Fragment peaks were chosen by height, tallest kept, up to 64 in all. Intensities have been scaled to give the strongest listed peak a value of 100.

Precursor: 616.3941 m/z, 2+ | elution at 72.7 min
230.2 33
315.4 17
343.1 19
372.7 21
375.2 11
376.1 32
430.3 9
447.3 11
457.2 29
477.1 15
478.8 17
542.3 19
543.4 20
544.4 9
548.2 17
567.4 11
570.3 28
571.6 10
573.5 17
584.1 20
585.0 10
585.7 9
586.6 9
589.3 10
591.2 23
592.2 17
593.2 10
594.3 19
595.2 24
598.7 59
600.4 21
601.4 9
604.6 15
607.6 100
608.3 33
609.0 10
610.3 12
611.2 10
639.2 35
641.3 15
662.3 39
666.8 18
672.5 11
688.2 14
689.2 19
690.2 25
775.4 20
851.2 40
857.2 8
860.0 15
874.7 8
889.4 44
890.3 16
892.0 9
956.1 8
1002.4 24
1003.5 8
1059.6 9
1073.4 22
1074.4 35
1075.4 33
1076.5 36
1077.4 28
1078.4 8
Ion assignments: y1 at 376.1; y2 at 477.1; y3 at 591.2; y4 at 662.3; y5 at 775.4; y6 at 889.4; b1 at 343.1; b2 at 457.2; b3 at 570.3; b4 at 641.3; a3 at 542.3; precursor-H2O^2 at 607.6; y6 M+1 at 890.3
Shortlist: {"[+229.1629]-LNLANTK[+229.1629]": "99%"}
Calculated monoisotopic mass: 1230.7702 Da
Mass error: +2.8 ppm
Matched intensity: 30%
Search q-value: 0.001
From protein: Integrator complex subunit 3 (Ints3, Q7TPD0)
Order not fixed by the main ion series: none

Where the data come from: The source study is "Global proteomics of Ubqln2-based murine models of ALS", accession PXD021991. The study covers Homo sapiens and Mus musculus. Experimental condition: material: hippocampus; tmt channels: Ubqln2 knockout and wild type littermates mixed; method: TMT10-plex SPS-MS3, Orbitrap Fusion; fraction: 5. Digestion enzyme: trypsin. MS2 fragmentation method: CID. Fragments were measured at unit resolution, so match them within 0.5 m/z.